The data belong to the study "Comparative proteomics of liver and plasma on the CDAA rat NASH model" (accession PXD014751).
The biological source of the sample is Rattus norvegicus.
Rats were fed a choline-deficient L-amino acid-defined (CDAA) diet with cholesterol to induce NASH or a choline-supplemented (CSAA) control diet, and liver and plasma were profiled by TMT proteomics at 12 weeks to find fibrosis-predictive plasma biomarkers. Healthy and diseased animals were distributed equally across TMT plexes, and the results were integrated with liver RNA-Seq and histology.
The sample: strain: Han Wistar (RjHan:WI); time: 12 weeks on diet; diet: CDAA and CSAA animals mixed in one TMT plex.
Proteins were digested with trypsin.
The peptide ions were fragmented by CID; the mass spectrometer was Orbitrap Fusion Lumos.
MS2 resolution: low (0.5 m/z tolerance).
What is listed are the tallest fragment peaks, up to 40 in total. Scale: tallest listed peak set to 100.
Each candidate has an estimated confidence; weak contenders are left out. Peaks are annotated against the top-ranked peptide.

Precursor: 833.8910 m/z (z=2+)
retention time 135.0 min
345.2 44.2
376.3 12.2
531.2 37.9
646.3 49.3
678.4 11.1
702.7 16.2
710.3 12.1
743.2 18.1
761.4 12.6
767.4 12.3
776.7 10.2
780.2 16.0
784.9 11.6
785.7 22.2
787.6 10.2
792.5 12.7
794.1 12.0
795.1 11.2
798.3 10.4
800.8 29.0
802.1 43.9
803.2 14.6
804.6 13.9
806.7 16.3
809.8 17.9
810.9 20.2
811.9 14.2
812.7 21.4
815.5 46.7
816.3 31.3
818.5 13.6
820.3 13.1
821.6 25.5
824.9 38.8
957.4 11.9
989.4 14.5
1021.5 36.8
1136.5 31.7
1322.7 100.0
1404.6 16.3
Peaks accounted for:
y5: 646.3
y6 +D: 761.4
y8 +EV: 989.4
y11 +FGE: 1322.7
b1 +(+229.16)-N(+0.98): 345.2
b4 +FGE: 678.4
b7 +EVD: 1021.5
b8 +D: 1136.5
y6-18: 743.2
y4 or b3-18: 531.2
p-18^2+: 824.9
Putative IDs:
- (+229.16)-N(+0.98)FGEEVDDENLR - 0.60